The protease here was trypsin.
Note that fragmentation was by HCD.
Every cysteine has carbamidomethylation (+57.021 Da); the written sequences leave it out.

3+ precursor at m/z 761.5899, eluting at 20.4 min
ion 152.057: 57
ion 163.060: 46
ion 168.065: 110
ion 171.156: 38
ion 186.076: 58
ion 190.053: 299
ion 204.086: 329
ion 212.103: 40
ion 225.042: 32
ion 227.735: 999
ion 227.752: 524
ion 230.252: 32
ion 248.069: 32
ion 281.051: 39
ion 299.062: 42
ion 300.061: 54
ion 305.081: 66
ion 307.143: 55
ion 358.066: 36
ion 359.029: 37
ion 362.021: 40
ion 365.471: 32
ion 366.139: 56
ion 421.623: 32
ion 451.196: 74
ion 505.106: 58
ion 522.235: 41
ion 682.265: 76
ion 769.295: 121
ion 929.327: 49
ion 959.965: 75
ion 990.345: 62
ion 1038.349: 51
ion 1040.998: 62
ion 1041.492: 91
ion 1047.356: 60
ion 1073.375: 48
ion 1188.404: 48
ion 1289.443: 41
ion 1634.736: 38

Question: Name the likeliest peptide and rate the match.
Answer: {"(+42.01)-M(+15.99)DPNCSCATDGSCSCAGSCK": "firm"}

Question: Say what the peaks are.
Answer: 307.14 = y2; 451.20 = y4; 522.24 = y5; 682.27 = y6; 769.30 = y7; 929.33 = y8; 1073.38 = y10; 1188.40 = y11; 1289.44 = y12; 1047.36 = y19 2+; 190.05 = b1; 305.08 = b2; 1038.35 = y19-H2O 2+

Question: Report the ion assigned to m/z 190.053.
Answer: The peak at m/z 190.053 belongs to b1, i.e. the first residue (M), charge 1+.

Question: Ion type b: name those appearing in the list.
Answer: b1 and b2.

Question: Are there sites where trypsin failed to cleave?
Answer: Missed sites: 0.

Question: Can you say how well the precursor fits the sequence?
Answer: With a calculated m/z of 761.5897, the error comes to +0.3 ppm.